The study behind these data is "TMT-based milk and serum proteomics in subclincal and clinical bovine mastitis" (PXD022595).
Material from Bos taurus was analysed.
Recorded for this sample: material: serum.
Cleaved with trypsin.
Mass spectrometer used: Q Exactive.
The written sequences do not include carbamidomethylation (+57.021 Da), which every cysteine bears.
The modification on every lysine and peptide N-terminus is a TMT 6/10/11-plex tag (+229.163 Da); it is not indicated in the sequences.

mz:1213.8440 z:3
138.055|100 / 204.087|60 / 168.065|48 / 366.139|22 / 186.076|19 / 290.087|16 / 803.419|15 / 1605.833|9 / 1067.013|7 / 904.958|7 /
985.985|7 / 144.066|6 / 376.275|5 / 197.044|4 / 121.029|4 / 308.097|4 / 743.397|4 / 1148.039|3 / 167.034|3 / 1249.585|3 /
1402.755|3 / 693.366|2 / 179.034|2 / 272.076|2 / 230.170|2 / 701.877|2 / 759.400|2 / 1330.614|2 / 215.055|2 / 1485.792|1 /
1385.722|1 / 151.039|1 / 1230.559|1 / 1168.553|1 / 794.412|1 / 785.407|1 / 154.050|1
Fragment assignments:
138.055 → oxonium HexNAc fragment
204.087 → oxonium HexNAc
168.065 → oxonium HexNAc-2H2O
366.139 → oxonium HexHexNAc
186.076 → oxonium HexNAc-H2O
290.087 → oxonium NeuGc-H2O
803.419 → Y1²⁺
1605.833 → Y1
1067.013 → Y4²⁺
904.958 → Y2²⁺
985.985 → Y3²⁺
144.066 → oxonium HexNAc fragment
376.275 → y1
308.097 → oxonium NeuGc
1148.039 → Y5²⁺
1402.755 → Y0
230.170 → whole tag
701.877 → Y0²⁺
759.400 → y4
Sequence: N[Glycan:HexNAc4Hex5NeuGc2]ATQHMDK
Match confidence: 90%
Close rivals: n/a
Precursor error: +1.1 ppm; Bond coverage: 2 of 7; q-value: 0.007; Species: Bos taurus; Order not shown by the fragments: N1-Q4, H5-D7